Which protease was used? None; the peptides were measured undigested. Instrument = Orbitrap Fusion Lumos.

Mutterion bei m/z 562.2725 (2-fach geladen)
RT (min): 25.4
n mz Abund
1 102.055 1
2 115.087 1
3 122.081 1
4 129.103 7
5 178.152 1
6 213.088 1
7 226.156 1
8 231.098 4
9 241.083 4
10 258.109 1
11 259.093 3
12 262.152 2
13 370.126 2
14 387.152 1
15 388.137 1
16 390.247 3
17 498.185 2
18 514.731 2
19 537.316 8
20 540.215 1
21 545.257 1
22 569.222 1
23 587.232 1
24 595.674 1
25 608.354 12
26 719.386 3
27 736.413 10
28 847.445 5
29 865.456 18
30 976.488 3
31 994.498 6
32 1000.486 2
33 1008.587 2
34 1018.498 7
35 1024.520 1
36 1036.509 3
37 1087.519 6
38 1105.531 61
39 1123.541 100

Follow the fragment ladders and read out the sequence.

Precursor m/z = 562.2725, charge = 2+, neutral mass = 1122.530 Da.

y ions read from the C-terminal end; the starting point is water plus a proton (19.018):
y2 262.152: +243.134 = possibly D + K, or R + S
y3 390.247: +128.095 = K
y4 537.316: +147.069 = F
y5 608.354: +71.038 = A
y6 736.413: +128.059 = Q
y7 865.456: +129.043 = E
y8 994.498: +129.042 = E
From the final y ion to the whole peptide (MH+): 129.04 = E

b ladder as read from the N-terminus, with a proton (1.007) as the base:
b2 259.093: +258.086 = tentatively E + E
b3 388.137: +129.044 = E
b5 587.232: +199.095 = possibly A + Q
b 1018.498: +431.266 = a gap (residues unknown)
Difference between MH+ less water and the last b ion: 87.03 = S

Between the cleavages of b 1018.498 and y 262.152, by the precursor mass: 156.10 = R

Calculated mass 1122.531 Da; matched peptide EEEQAFKRS.

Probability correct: 99%
Fragment assignments: 1123.541: precursor; 865.456: y7; 608.354: y5; 736.413: y6; 537.316: y4; 1018.498: b8; 994.498: y8; 847.445: y7-H2O; 231.098: a2; 241.083: b2-H2O; 259.093: b2; 390.247: y3; 976.488: y8-H2O; 719.386: y6-NH3; 262.152: y2; 370.126: b3-H2O; 1000.486: b8-H2O; 498.185: b4-H2O; 102.055: a1; 569.222: b5-H2O; 587.232: b5; 387.152: internal EEQ; 388.137: b3